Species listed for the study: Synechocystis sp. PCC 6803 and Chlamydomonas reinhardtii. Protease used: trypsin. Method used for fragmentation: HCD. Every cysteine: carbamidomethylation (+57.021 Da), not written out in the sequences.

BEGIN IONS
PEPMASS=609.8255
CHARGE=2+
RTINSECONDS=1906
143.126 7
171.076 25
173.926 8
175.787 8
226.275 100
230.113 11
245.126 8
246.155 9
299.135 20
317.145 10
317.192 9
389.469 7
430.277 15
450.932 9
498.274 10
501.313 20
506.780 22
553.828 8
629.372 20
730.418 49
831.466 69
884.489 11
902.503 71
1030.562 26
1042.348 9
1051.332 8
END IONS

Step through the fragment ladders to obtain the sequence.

Precursor m/z = 609.8255, charge = 2+, neutral mass = 1217.636 Da.

y ladder as read from the C-terminus, with water plus a proton (19.018) as the base:
y2 246.155: +227.137 = a mass that would fit A + R, or L/I + N, or Q + V
y3 317.192: +71.037 = A
y4 430.277: +113.085 = L/I
y5 501.313: +71.036 = A
y6 629.372: +128.059 = Q
y7 730.418: +101.046 = T
y8 831.466: +101.048 = T
y9 902.503: +71.037 = A
y10 1030.562: +128.059 = Q
MH+ minus the last y ion: 188.08 = a mass that would fit G + M, or S + T

Result: [gap 188.08]QATTQALA[gap 227.137], incomplete where a mass is shown. L is written for L/I.

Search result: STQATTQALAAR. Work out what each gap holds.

Gap 188.08 -> ST (188.080)
Gap 227.137 -> AR (227.138)
Peptide mass: 1217.636 Da (calculated).

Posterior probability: 99%
Peak assignments: 246.16 y2 | 317.19 y3 | 430.28 y4 | 501.31 y5 | 629.37 y6 | 730.42 y7 | 831.47 y8 | 902.50 y9 | 1030.56 y10 | 317.15 b3 | 884.49 y9-H2O | 506.78 y10-H2O^2+ | 171.08 b2-H2O | 299.14 b3-H2O | 230.11 internal-TQ